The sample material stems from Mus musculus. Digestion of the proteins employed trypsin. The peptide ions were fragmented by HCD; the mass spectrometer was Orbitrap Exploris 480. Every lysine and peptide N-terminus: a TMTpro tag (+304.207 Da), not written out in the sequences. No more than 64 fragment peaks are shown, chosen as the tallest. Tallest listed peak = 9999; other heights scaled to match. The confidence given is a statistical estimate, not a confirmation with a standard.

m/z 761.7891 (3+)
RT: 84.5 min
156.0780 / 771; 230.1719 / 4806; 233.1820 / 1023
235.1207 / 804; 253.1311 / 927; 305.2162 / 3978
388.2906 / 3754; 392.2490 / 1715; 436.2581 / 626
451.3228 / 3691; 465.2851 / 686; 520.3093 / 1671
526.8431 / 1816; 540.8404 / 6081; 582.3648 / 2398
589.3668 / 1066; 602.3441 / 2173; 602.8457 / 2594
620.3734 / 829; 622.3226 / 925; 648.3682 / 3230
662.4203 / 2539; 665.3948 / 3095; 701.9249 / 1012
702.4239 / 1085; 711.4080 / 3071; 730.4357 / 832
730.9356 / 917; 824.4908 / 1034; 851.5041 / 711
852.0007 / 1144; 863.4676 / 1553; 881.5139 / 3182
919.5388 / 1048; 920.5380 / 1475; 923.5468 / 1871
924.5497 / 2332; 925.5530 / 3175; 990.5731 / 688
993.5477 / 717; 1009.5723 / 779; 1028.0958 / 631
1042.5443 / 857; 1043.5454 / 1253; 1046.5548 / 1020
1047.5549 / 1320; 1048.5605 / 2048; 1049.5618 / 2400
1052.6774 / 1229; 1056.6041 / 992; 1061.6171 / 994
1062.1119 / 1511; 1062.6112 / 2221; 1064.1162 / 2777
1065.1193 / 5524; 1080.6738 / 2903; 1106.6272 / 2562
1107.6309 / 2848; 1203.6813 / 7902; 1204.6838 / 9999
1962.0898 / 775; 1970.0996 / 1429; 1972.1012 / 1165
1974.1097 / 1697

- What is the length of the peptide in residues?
  12 amino acid residues.

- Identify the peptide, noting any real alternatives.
  SQQKPPQGIEMK
Est. probability: 0.99

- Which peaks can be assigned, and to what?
  cleaved tag = 305.2162; b1 = 392.2490; y1 = 451.3228; b2 = 520.3093; b4^2+ = 540.8404; y2 = 582.3648; b5^2+ = 589.3668; y8^2+ = 602.3441; y8^2+ iso1 = 602.8457; a3 = 620.3734; int. PPQGIE = 622.3226; b3 = 648.3682; b7^2+ = 701.9249; b7^2+ iso1 = 702.4239; y3 = 711.4080; b8^2+ = 730.4357; b8^2+ iso1 = 730.9356; y4 = 824.4908; b10^2+ = 851.5041; b10^2+ iso1 = 852.0007; y5 = 881.5139; y6 = 1009.5723; a4 = 1052.6774; b4 = 1080.6738; y7 = 1106.6272; y7 iso1 = 1107.6309; y8 = 1203.6813; y8 iso1 = 1204.6838

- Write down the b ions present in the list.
  b1, b2, b3, b4, b5, b7, b8 and b10.

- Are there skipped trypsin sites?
  Count: 0.

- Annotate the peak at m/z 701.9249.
  m/z 701.9249 represents b7^2+, namely the first 7 residues (SQQKPPQ), charge 2+.